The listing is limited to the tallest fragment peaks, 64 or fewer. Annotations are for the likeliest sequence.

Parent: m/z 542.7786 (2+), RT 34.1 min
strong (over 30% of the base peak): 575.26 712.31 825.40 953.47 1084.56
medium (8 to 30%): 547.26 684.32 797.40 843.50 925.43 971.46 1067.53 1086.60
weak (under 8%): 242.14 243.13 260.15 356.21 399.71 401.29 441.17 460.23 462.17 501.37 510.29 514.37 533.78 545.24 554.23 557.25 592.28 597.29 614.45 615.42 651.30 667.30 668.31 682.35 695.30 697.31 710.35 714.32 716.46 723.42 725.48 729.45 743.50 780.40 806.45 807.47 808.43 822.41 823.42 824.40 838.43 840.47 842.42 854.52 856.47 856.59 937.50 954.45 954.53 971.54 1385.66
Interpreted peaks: 260.15 = y2 | 510.29 = y4 | 462.17 = b4 | 575.26 = b5 | 712.31 = b6 | 825.40 = b7 | 953.47 = b8 | 242.14 = y2-18 | 243.13 = y2-17 | 356.21 = y3-17 | 557.25 = b5-18 | 695.30 = b6-17 | 547.26 = a5 | 684.32 = a6 | 797.40 = a7 | 533.78 = p-18^2 | 1084.56 = p | 460.23 = internal RCSI
Proposed sequence: DRCSIHLQL (99%)
Modifications: none; Error: -6.3 ppm; Share of listed intensity explained: 66%; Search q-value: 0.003; From protein: Valine--tRNA ligase (VARS1, P26640); Location: 1183-1191; Residues the ladder does not order: D1-S4

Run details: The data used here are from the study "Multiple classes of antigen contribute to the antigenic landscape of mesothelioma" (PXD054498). Species of origin: Homo sapiens. Conditions of this sample: material: pleural effusion cells; clinical group: epithelioid malignant pleural mesothelioma; extract: HLA class I peptides (W6/32 immunoprecipitation). Enzyme field: none; sample not digested. What were the spectra measured on? Bruker Daltonics timsTOF series.